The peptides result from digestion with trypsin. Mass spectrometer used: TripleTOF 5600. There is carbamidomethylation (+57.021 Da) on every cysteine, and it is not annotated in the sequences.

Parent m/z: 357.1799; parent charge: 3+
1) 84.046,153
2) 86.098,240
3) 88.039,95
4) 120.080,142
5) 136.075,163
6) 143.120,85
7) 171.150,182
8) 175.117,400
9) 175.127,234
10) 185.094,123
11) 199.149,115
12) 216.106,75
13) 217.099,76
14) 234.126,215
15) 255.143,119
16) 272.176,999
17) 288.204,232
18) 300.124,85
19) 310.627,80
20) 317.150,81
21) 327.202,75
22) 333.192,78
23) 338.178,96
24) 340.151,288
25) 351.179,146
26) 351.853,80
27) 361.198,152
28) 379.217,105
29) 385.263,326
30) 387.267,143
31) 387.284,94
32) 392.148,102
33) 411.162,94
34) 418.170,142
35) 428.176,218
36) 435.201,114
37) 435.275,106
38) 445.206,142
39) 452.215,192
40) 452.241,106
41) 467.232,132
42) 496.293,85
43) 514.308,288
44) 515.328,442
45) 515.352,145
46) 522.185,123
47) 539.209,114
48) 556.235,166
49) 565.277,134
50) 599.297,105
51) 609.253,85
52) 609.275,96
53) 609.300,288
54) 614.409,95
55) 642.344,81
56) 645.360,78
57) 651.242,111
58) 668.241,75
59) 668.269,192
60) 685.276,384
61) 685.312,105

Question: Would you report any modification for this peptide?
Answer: No, none to report.

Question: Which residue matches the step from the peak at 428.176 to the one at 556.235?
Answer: The distance between the peaks is 128.059, which fits the residue mass of glutamine (Q), 128.059.

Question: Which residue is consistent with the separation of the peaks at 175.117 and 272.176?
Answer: gap=97.059; residue=proline (P); residue mass=97.053

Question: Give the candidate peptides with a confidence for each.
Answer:
  DPSQQELPR (confidence 98%)

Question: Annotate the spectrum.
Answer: 175.12: y1 | 272.18: y2 | 514.31: y4 | 642.34: y5 | 300.12: b3 | 428.18: b4 | 556.24: b5 | 685.28: b6 | 255.14: y2-NH3 | 496.29: y4-H2O | 539.21: b5-NH3 | 668.24: b6-NH3 | 88.04: a1 | 185.09: a2 | 351.18: precursor-H2O^3+ | 86.10: L/I immonium

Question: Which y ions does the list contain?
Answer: y1, y2, y4 and y5.